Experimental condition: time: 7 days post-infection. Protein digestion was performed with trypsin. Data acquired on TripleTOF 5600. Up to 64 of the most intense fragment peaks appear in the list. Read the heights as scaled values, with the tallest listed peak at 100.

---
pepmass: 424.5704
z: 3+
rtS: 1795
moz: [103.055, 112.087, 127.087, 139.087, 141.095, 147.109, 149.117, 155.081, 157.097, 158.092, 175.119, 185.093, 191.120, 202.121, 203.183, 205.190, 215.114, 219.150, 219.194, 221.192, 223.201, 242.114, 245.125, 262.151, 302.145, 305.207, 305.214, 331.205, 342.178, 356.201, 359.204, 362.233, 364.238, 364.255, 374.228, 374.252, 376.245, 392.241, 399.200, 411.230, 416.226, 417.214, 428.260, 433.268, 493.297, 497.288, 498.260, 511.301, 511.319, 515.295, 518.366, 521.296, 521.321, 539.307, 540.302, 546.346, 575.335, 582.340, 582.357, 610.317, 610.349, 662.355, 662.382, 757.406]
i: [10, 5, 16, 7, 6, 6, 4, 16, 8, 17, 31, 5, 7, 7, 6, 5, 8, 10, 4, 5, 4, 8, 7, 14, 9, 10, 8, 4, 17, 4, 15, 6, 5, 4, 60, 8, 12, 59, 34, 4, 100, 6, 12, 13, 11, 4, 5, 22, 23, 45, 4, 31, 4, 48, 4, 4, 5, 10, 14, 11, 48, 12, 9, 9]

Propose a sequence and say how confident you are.
(itraq8)-SFAFVGPSR (0.99)

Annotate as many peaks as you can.
- R-NH3 immonium, 112.087
- int. GP-CO, 127.087
- int. GP, 155.081
- int. VG, 157.097
- y1-NH3, 158.092
- y1, 175.119
- int. PS, 185.093
- int. GPS, 242.114
- y2-NH3, 245.125
- y2, 262.151
- whole tag, 305.214
- y3-NH3, 342.178
- y3, 359.204
- a1, 364.255
- b1, 392.241
- y4-NH3, 399.200
- y4, 416.226
- y5-H2O, 497.288
- y5-NH3, 498.260
- a2, 511.319
- y5, 515.295
- b2-H2O, 521.296
- b2, 539.307
- a3, 582.357
- b3, 610.349
- y6, 662.355
- b4, 757.406

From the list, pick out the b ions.
b1, b2, b3 and b4.

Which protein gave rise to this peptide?
NADH dehydrogenase [ubiquinone] 1 alpha subcomplex subunit 9, mitochondrial (NDUFA9, A0ABI7ZGA4), residues 268 to 276.

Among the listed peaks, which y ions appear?
y1, y2, y3, y4, y5 and y6.